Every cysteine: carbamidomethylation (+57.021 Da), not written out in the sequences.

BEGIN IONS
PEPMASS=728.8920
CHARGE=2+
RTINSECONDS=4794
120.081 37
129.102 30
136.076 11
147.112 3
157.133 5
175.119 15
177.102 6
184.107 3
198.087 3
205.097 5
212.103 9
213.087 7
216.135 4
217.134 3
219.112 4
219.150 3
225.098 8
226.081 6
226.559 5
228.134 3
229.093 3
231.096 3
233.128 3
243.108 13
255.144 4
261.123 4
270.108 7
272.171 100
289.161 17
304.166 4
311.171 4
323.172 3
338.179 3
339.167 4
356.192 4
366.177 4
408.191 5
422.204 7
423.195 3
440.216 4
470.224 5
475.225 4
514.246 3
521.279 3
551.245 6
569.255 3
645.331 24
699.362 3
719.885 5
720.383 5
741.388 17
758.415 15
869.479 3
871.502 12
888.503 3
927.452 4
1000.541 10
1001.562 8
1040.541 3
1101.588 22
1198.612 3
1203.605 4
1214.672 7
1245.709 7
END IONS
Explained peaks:
175.119 y1
289.161 y2
475.225 y4
645.331 y6
323.172 y6²⁺
758.415 y7
871.502 y8
1000.541 y9
1101.588 y10
1214.672 y11
243.108 b2
356.192 b3
699.362 b6
869.479 b8
741.388 y7-NH3
225.098 b2-H2O
226.081 b2-NH3
338.179 b3-H2O
339.167 b3-NH3
440.216 b4-NH3
569.255 b5-NH3
719.885 precursor-H2O²⁺
720.383 precursor-NH3²⁺
Call: QNITELIGLADNR
Estimated confidence: secure
Elemental formula: C61H105N19O22
Theoretical neutral mass: 1455.7682 Da
Error: +0.9 ppm
Bonds covered: 10 of 12
Protein: Diguanylate cyclase (GGDEF) domain-containing protein (Ferpe_0785, H9UBK9)
Protein's organism: Fervidobacterium pennivorans
Measured neutral mass: 1455.769 Da
Order not fixed by the main ion series: Q1-N2, A10-D11

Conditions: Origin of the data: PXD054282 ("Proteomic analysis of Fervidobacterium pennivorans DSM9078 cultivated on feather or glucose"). Species: Fervidobacterium pennivorans DSM 9078. Sample conditions: strain: DSM 9078; genome: CP003260. Proteins were cut into peptides with trypsin. MS/MS acquired on Orbitrap Exploris 480.